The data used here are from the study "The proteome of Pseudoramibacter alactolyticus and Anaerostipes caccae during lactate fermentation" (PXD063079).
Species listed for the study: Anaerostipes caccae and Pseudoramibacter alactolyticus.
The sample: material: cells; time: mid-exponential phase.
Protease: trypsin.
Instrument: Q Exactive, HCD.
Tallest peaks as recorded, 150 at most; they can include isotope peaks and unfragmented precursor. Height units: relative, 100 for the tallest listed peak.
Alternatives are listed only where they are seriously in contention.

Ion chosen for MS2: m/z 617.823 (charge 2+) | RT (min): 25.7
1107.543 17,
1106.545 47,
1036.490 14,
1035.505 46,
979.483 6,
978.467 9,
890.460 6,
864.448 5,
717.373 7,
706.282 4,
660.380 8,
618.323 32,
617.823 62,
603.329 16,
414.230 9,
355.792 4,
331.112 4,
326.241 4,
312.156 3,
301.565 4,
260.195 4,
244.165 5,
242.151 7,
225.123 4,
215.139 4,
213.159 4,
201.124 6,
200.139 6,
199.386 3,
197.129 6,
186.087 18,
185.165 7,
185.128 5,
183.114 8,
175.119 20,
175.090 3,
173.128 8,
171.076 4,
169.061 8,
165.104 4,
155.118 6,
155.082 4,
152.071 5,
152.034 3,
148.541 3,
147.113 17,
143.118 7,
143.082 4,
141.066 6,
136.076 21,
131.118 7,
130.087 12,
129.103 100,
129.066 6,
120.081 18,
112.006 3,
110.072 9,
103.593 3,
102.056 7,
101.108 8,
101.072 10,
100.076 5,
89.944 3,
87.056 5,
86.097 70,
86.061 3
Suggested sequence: KAGGGFNPMSIR
Certainty: 0.99
Modifications: none; Elemental formula: C53H87N17O15S; Theoretical neutral mass: 1233.6288 Da; Intensity explained: 49%; Bond coverage: 6 of 11; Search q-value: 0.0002; Neutral mass: 1233.631 Da; Residues the ladder does not order: P8-I11
Peak labels: 86.097 imm(L/I), 617.823 prec(2+), 1106.545 y11, 1035.505 y10, 618.323 prec(2+) M+1, 175.119 y1, 120.081 imm(F), 186.087 internal AGG, 1107.543 y11 M+1, 603.329 y5, 101.108 a1, 183.114 b2-17, 717.373 y6, 200.139 b2, 87.056 imm(N), 864.448 y7